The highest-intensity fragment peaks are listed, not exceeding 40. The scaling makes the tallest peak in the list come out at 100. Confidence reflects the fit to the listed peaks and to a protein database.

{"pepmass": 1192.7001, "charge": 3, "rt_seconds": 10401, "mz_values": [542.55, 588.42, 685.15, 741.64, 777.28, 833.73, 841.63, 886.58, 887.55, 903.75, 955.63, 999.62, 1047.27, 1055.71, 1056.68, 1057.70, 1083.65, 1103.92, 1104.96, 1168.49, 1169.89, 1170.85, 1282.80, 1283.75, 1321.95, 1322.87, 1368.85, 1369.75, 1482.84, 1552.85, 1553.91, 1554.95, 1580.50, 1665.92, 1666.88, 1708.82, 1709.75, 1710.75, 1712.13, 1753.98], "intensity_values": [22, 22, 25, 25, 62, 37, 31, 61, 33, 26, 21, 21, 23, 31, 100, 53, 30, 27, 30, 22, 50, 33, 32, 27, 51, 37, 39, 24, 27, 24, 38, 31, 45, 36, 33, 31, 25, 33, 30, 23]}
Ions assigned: y2 +HK(tmtpro) (588.42); y5 +GLQ (886.58); y6 +I (999.62); y7 +G (1056.68); y8 +L (1169.89); y9 +L (1282.80); y12 +SAL (1553.91); y19^2+ (1104.96); b4 (841.63); b5 +N (955.63); b6 +Q (1083.65); b6^2+ (542.55); b9^2+ +LGD (685.15); b10^2+ +L (741.64); b11 +A (1552.85); b12 +L (1665.92); b17^2+ (1055.71); b14-18^2+ or y15-18^2+ (903.75); y5 isotope (887.55); y7 isotope (1057.70); y8 isotope (1170.85); y9 isotope (1283.75); y12 isotope (1554.95); b12 isotope (1666.88)
Peptide call: (tmtpro)-IYFLNQLGDLALSAAQSALLLGIGLQHK(tmtpro)
Match confidence: 90%
Mods: a TMTpro tag on the N-terminus and a TMTpro tag on K28 | Calculated mass: 3575.0736 Da | Precursor error: +1.4 ppm | Share of listed intensity explained: 61% | Backbone bonds with an ion: 15 of 27 | Protein match: RNA cytidine acetyltransferase (NAT10, Q9H0A0) | Position in protein: 848-875 | Protein's organism: Homo sapiens | Residues the ladder does not order: I1-L4, L7-D9, S13-Q16, A18-L19, G24-Q26, H27-K28

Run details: Sample: Homo sapiens. HEK293T cells were subjected to Torin1 treatment or withdrawal of single amino acids, and newly synthesized proteins were labelled with azidohomoalanine, enriched on streptavidin and quantified by TMTpro 16plex. The sample: strain: HEK293T; material: cultured cells; extract: AHA-labelled newly synthesized proteins, streptavidin enrichment. The digestion used trypsin. The measurements used Orbitrap Fusion Lumos as the mass spectrometer and CID for fragmentation. Expect fragment mass errors of up to 0.5 m/z.